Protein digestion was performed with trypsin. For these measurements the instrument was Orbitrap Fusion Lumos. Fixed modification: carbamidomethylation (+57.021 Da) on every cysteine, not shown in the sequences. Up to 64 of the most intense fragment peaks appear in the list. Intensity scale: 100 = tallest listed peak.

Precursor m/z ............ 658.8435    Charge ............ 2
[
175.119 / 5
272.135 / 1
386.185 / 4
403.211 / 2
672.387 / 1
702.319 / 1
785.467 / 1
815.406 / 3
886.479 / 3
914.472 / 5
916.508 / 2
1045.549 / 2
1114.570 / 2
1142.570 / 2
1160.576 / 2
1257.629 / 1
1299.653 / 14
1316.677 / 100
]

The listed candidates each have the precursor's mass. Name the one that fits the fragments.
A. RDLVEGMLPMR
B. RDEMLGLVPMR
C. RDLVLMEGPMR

Answer B: RDEMLGLVPMR. Matched b and y ions stand at 7 for A, 12 for B and 7 for C.

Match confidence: almost certain, 99%
Matched peaks:
* 175.119 = y1
* 272.135 = b2
* 386.185 = y3-NH3
* 403.211 = y3
* 672.387 = y6
* 702.319 = b6
* 785.467 = y7
* 815.406 = b7
* 886.479 = a8
* 914.472 = b8
* 916.508 = y8
* 1045.549 = y9
* 1114.570 = a10
* 1142.570 = b10
* 1160.576 = y10
* 1316.677 = p